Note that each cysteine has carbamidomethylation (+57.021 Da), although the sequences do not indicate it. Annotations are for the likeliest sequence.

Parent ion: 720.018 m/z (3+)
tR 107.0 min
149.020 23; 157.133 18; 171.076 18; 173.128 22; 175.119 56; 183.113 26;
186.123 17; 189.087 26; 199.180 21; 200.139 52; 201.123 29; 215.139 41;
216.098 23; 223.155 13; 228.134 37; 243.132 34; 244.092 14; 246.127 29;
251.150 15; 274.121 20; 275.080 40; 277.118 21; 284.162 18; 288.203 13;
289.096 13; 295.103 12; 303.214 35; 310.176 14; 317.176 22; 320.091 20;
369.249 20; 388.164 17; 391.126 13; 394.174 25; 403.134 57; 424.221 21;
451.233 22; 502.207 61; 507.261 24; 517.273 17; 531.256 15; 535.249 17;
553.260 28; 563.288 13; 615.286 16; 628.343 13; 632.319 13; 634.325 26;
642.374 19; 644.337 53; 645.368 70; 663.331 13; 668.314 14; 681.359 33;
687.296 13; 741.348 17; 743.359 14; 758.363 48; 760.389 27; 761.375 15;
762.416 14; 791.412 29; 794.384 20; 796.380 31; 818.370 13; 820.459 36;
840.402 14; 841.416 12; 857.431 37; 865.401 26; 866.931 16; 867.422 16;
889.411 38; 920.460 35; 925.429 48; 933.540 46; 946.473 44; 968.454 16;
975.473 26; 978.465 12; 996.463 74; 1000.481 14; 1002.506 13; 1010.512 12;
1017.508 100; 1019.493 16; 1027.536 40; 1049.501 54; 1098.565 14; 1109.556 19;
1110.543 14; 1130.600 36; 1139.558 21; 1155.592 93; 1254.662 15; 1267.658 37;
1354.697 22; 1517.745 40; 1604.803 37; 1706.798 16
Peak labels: 310.176 -> y2 | 424.221 -> y3 | 531.256 -> b4 | 535.249 -> y4-H2O | 553.260 -> y4 | 644.337 -> b5 | 681.359 -> y5 | 791.412 -> b6 | 794.384 -> b13-H2O²⁺ | 796.380 -> y6 | 920.460 -> b7 | 925.429 -> y7 | 978.465 -> y8-H2O | 996.463 -> y8 | 1049.501 -> b8 | 1109.556 -> y9
Candidates:
  KCIELFEEIAEDKENYK (confidence 99%)
Modifications: only the fixed ones
Theoretical neutral mass: 2157.0300 Da
Cleavages seen: 12 of 16
Precursor neutral mass: 2157.032 Da
Order not shown by the fragments: K1-E4, Y16-K17

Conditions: Derived from Schistosoma mansoni. Recorded for this sample: material: male posterior third (back end); time: adult, 45 days after mouse infection; sex: male. Proteolysis: trypsin.